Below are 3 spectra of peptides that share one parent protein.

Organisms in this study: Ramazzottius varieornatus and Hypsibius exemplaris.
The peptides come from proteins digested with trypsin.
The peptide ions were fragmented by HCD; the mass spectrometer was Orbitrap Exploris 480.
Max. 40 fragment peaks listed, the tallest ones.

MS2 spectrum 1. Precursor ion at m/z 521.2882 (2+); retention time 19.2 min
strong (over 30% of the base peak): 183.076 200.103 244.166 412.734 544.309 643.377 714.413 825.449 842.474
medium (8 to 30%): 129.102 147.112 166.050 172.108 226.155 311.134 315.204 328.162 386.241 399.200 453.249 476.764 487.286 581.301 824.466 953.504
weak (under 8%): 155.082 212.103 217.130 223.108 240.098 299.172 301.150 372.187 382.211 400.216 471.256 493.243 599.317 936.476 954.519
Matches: {"AQQAVGTAAPK": "secure, 99%"}
Ion assignments:
200.103,b2
842.474,y9
244.166,y2
544.309,y6
714.413,y8
183.076,b2-NH3
643.377,y7
825.449,y9-NH3
412.734,y9-H2O²⁺
328.162,b3
311.134,b3-NH3
315.204,y3
399.200,b4
172.108,a2
953.504,y10-NH3
476.764,y10-H2O²⁺
129.102,y1-H2O
147.112,y1
386.241,y4
226.155,y2-H2O
824.466,y9-H2O
487.286,y5
299.172,internal QAV
301.150,internal GTAA

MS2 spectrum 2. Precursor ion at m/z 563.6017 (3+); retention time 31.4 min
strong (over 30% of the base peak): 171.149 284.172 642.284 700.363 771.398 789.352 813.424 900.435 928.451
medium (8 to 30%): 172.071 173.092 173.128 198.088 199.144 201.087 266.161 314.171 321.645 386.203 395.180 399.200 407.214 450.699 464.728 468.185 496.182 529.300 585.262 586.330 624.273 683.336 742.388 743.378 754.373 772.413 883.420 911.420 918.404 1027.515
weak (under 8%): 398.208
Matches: {"KAESIGNAEFGGEDHK": "secure, 99%"}
Ion assignments:
642.284,y6
789.352,y7
284.172,y2
900.435,b9
700.363,b7
771.398,b8
585.262,y5
918.404,y8
529.300,b5
395.180,y7²⁺
683.336,b7-NH3
266.161,y2-H2O
321.645,y6²⁺
624.273,y6-H2O
172.071,internal GN
201.087,internal AE
386.203,b8²⁺
173.092,internal AE-CO
883.420,b9-NH3
399.200,y3
450.699,y8-H2O²⁺
754.373,b8-NH3
398.208,b4-H2O

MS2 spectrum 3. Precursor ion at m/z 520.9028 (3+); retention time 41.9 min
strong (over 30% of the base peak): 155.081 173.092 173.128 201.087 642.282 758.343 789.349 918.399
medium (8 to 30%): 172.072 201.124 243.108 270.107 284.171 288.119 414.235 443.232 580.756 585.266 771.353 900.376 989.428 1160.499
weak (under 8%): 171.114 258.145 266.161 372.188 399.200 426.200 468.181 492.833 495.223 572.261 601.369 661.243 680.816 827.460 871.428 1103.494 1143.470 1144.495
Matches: {"AESIGNAEFGGEDHK": "secure, 99%"}
Ion assignments:
173.092,a2
173.128,internal SI-CO
201.087,b2
642.282,y6
789.349,y7
918.399,y8
284.171,y2
1160.499,y11
580.756,y11²⁺
201.124,internal SI
989.428,y9
243.108,internal GNA
270.107,b3-H2O
172.072,internal GN
585.266,y5
288.119,b3
771.353,y7-H2O
900.376,y8-H2O
680.816,y13²⁺
1143.470,y11-NH3
1103.494,y10
399.200,y3
495.223,y9²⁺
266.161,y2-H2O
572.261,b6
258.145,internal SIG
372.188,internal SIGN
1144.495,b12-H2O
171.114,internal IG

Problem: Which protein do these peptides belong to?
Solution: Uncharacterized protein (RvY_07570-1, A0A1D1V2M9, Ramazzottius varieornatus).

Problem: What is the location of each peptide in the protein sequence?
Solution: KAESIGNAEFGGEDHK (371-386), AESIGNAEFGGEDHK (372-386), AQQAVGTAAPK (448-458).

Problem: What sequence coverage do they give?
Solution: Coverage: 27 of 462 residues, 6%.